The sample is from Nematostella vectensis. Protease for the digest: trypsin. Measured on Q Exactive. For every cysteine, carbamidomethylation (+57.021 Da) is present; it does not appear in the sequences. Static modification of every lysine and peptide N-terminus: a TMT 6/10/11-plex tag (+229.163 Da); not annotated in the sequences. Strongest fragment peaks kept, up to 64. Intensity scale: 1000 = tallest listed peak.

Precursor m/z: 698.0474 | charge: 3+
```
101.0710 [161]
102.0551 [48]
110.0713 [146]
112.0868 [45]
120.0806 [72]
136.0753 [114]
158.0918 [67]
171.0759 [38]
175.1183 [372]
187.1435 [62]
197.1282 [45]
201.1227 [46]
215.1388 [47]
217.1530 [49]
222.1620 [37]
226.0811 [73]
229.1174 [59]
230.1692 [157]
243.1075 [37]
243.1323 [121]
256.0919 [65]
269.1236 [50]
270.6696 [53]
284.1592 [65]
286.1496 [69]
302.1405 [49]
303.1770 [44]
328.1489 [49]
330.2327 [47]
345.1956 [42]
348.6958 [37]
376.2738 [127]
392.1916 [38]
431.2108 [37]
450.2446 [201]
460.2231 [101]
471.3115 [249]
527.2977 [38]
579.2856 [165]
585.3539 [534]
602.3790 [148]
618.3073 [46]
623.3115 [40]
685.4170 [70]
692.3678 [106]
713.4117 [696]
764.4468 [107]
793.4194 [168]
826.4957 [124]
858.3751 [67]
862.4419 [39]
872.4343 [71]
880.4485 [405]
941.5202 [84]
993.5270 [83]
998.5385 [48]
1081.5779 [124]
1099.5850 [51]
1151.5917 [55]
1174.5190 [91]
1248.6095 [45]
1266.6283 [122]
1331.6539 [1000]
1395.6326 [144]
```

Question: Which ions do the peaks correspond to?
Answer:
y1	175.1183
y2	303.1770
y3	450.2446
y4	579.2856
y5	692.3678
y6	793.4194
y7	880.4485
y8	993.5270
y10	1151.5917
y11	1266.6283
b2	471.3115
b3	585.3539
b4	713.4117
b5	826.4957
b6	941.5202
b7	998.5385
b8	1099.5850
y1-NH3	158.0918
y2-NH3	286.1496
y7-H2O	862.4419
y11-H2O	1248.6095
b8-H2O	1081.5779
a1	330.2327
a4	685.4170
internal TL-CO	187.1435
internal TL-H2O	197.1282
internal LS	201.1227
internal TL	215.1388
internal ID	229.1174
internal NQ	243.1075
internal IE	243.1323
internal STIE	431.2108
imm. Q	101.0710
imm. E	102.0551
imm. R-NH3	112.0868
imm. F	120.0806
whole tag	230.1692

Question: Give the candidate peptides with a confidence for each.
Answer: QLNQIDGTLSTIEFQR [0.99]

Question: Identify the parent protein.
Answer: Charged multivesicular body protein 4b (NEMVEDRAFT_v1g239385, A7RMK0), residues 71 to 86.